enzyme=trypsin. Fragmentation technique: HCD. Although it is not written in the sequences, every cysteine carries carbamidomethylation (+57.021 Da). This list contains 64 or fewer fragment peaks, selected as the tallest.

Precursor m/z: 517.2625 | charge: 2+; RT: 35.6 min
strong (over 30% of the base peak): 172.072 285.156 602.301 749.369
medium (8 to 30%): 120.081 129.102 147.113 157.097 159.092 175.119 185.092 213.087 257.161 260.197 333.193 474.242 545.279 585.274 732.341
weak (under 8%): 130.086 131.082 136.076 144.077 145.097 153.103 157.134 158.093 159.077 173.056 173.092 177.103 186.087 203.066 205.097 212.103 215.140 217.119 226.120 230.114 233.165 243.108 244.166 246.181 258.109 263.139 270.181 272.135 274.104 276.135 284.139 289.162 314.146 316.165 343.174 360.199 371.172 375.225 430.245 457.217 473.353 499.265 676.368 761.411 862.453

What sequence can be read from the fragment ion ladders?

With m/z 517.2625 and charge 2+, the precursor has a neutral mass of 1032.510 Da.

y ladder (C-terminus first), start = water + proton (19.018):
y1 175.119: +156.101 = R
y2 289.162: +114.043 = N
y3 360.199: +71.037 = A
y4 474.242: +114.043 = N
y5 545.279: +71.037 = A
y6 602.301: +57.022 = G
y7 749.369: +147.068 = F
y8 862.453: +113.084 = L/I
Between the last y ion and the whole peptide (MH+): 171.06 = a gap that may be G + N (this step gives no order)

b ladder as read from the N-terminus, with a proton (1.007) as the base:
b2 172.072: +171.065 = a gap that may be G + N (this step gives no order)
b3 285.156: +113.084 = L/I

These singly charged ions give only part of the sequence: [gap 171.065]LFGANANR. Read L as L or I.

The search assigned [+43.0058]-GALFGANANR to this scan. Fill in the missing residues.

[+43.0058]-GA accounts for the 171.065 gap (calc. 171.064).
Total: 1032.510 Da calculated, 1032.510 Da from the precursor.

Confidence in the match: 99%
Assigned peaks:
mz,ion
602.30,y6
749.37,y7
172.07,b2
285.16,b3
257.16,a3
175.12,y1
545.28,y5
474.24,y4
120.08,Imm-F
585.27,y6-NH3
732.34,y7-NH3
360.20,y3
272.14,y2-NH3
862.45,y8
144.08,a2
457.22,y4-NH3
289.16,y2
158.09,y1-NH3
205.10,internal FG
243.11,internal GAN
314.15,internal GANA
186.09,internal AN
177.10,internal FG-CO
276.14,internal FGA
343.17,y3-NH3